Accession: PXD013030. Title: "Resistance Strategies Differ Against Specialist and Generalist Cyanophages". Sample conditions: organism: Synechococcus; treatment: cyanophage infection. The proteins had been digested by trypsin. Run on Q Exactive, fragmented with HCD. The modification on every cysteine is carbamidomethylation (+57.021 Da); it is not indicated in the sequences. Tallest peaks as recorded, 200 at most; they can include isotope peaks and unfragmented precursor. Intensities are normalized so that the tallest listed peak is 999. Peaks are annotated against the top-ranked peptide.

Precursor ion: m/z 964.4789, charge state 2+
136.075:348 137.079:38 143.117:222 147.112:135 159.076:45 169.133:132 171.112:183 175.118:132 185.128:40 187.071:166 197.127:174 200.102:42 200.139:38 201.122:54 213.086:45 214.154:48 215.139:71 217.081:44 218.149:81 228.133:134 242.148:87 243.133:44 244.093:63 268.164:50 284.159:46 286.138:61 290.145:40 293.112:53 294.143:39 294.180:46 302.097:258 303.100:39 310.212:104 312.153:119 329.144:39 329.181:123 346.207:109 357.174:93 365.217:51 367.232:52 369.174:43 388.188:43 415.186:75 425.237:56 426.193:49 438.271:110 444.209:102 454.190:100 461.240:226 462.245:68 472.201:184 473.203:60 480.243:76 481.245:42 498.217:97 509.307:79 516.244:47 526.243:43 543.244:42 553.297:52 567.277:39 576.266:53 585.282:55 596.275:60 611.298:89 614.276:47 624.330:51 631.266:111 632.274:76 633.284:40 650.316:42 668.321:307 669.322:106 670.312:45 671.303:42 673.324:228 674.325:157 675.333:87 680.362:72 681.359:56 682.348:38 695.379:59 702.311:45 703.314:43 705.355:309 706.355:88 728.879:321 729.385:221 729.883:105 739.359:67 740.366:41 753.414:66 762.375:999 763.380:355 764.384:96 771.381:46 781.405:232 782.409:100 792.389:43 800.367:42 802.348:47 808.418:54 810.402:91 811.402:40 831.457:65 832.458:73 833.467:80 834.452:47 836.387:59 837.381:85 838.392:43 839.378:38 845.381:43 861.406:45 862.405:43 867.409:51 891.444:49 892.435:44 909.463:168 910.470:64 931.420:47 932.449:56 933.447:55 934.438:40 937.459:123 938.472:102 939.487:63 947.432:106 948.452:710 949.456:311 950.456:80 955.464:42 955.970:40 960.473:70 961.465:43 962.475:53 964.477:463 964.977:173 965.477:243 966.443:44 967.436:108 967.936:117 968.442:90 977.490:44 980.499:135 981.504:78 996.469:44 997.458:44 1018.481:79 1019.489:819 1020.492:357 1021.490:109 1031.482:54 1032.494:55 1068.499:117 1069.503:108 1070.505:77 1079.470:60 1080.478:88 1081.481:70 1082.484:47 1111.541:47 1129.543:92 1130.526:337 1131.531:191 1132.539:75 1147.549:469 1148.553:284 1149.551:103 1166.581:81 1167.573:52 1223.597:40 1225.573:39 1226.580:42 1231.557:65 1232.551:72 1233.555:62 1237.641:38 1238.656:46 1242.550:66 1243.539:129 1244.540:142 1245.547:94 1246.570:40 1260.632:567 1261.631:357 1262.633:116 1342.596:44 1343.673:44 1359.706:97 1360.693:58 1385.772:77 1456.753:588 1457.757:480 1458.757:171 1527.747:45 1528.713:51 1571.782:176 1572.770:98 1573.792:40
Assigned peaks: 147.112 = y(1)+ +K; 218.149 = y(2)+ +A; 346.207 = y(3)+ +Q; 705.355 = y(6)+ +PFN[Deamidated]; 762.375 = y(7)+ +G; 948.452 = y(8)+ +W; 1019.489 = y(9)+ +A; 1147.549 = y(10)+ +Q; 1260.632 = y(11)+ +L; 1359.706 = y(12)+ +V; 1456.753 = y(13)+ +P; 728.879 = y(13)++; 1571.782 = y(14)+ +D; 171.112 = b(2)+ +GI; 228.133 = b(3)+ +G; 357.174 = b(4)+ +E; 472.201 = b(5)+ +D; 668.321 = b(7)+ +PV; 781.405 = b(8)+ +L; 909.463 = b(9)+ +Q; 980.499 = b(10)+ +A; 1166.581 = b(11)+ +W; 1223.597 = b(12)+ +G; 201.122 = y(2)-NH3+; 329.181 = y(3)-NH3+; 444.209 = y(4)-NH3+; 931.420 = y(8)-NH3+; 1130.526 = y(10)-NH3+; 454.190 = b(5)-H2O+; 650.316 = b(7)-H2O+; 892.435 = b(9)-NH3+; 143.117 = a(2)+; 200.139 = a(3)+; 753.414 = a(8)+; 955.464 = precursor-H2O++; 964.477 = precursor++; 159.076 = int GE-CO; 169.133 = int PV-CO; 187.071 = int GE; 197.127 = int PV; 200.102 = int QA; 213.086 = int DP; 214.154 = int LQ-CO; 242.148 = int LQ; 244.093 = int N[Deamidated]Q; 302.097 = int GED; 310.212 = int PVL; 312.153 = int DPV; 425.237 = int DPVL; 438.271 = int PVLQ; 509.307 = int PVLQA; 303.100 = int GED 13C; 473.203 = b(5)+ 13C; 669.322 = b(7)+ 13C; 706.355 = y(6)+ 13C; 729.385 = y(13)++ 13C; 729.883 = y(13)++ 13C2; 763.380 = y(7)+ 13C; 764.384 = y(7)+ 13C2; 782.409 = b(8)+ 13C; 910.470 = b(9)+ 13C; 949.456 = y(8)+ 13C; 950.456 = y(8)+ 13C2; 955.970 = precursor-H2O++ 13C; 964.977 = precursor++ 13C; 965.477 = precursor++ 13C2; 981.504 = b(10)+ 13C; 1020.492 = y(9)+ 13C; 1021.490 = y(9)+ 13C2; 1131.531 = y(10)-NH3+ 13C; 1132.539 = y(10)-NH3+ 13C2; 1148.553 = y(10)+ 13C; 1149.551 = y(10)+ 13C2; 1261.631 = y(11)+ 13C; 1262.633 = y(11)+ 13C2; 1457.757 = y(13)+ 13C; 1458.757 = y(13)+ 13C2
Sequence: GIGEDPVLQAWGPFN[Deamidated]QAK
How sure: confident
Mods: deamidation on N15 | Formula: C88H130N22O27 | Monoisotopic mass: 1926.9476 Da | Share of listed intensity explained: 64% | Bond coverage: 14 of 17 | Residues whose order the peaks leave open: G1-I2, P13-N15